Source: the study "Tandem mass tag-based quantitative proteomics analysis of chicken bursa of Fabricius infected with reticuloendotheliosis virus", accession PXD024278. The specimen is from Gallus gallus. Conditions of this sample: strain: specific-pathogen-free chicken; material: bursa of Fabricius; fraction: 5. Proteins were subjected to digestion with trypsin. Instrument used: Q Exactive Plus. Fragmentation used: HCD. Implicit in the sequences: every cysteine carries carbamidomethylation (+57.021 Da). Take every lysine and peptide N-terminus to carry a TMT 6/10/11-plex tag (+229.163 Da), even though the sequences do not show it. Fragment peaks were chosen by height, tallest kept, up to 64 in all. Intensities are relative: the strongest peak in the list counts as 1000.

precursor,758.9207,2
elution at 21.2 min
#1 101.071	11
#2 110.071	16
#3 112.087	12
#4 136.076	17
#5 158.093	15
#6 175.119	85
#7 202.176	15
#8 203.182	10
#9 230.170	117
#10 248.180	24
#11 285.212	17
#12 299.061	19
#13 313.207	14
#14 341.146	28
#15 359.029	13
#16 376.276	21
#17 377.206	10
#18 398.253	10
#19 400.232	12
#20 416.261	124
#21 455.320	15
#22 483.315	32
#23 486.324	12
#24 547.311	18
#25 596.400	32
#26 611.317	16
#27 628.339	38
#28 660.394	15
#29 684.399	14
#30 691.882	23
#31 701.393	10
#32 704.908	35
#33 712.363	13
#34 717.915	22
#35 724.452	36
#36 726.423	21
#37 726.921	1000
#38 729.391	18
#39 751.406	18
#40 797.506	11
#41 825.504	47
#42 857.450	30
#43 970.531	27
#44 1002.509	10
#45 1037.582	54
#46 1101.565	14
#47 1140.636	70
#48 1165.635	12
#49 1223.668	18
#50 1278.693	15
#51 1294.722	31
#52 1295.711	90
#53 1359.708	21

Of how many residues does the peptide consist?
Residues: 11.

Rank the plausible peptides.
M(+15.99)GLIQTPDQLR
Probability: 0.99

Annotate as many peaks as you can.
[(175.119, "y1"), (416.261, "y3"), (628.339, "y5"), (729.391, "y6"), (857.450, "y7"), (970.531, "y8"), (1140.636, "y10"), (377.206, "b1"), (547.311, "b3"), (660.394, "b4"), (158.093, "y1-NH3"), (398.253, "y3-H2O"), (611.317, "y5-NH3"), (712.363, "y6-NH3"), (483.315, "b3-CH4SO"), (596.400, "b4-CH4SO"), (724.452, "b5-CH4SO"), (825.504, "b6-CH4SO"), (1037.582, "b8-CH4SO"), (1165.635, "b9-CH4SO"), (726.921, "precursor-CH4SO++"), (341.146, "int(PDQ)"), (101.071, "imm Q"), (112.087, "imm R-NH3"), (230.170, "cleaved tag")]

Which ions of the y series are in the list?
y1, y3, y5, y6, y7, y8 and y10.